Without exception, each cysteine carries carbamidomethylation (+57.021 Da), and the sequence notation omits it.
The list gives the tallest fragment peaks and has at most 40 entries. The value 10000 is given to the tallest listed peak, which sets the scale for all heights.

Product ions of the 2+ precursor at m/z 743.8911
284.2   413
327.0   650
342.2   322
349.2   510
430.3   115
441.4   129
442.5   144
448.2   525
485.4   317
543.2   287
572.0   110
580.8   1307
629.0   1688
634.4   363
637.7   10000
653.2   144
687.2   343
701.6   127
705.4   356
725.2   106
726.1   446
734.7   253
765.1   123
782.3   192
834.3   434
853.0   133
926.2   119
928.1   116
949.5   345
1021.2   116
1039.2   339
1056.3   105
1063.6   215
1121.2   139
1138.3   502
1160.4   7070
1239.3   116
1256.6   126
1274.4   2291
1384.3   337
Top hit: IVNPNDEASVVTTK
Chance of being right: 0.99
Not ruled out: nothing close
Calculated mass: 1485.7675 Da; Error: +0.1 ppm; Intensity explained: 86%
Interpreted peaks:
327.0: b3
349.2: y3
448.2: y4
580.8: y11++
629.0: y12-H2O++
634.4: y6
637.7: y12++
705.4: y7
734.7: prec-H2O++
782.3: b7
834.3: y8
949.5: y9
1039.2: b10
1063.6: y10
1138.3: b11
1160.4: y11
1274.4: y12

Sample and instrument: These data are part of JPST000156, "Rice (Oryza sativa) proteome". This sample is of Oryza sativa origin. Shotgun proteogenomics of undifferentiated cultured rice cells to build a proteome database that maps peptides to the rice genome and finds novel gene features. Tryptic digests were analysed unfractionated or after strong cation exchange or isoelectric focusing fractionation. Conditions of this sample: material: undifferentiated cultured cells; extract: tryptic digest; fraction: SCX fraction 1. The enzyme used for digestion was trypsin. Data acquired on LTQ Orbitrap. Low-resolution MS/MS; allow 0.5 m/z on fragment masses.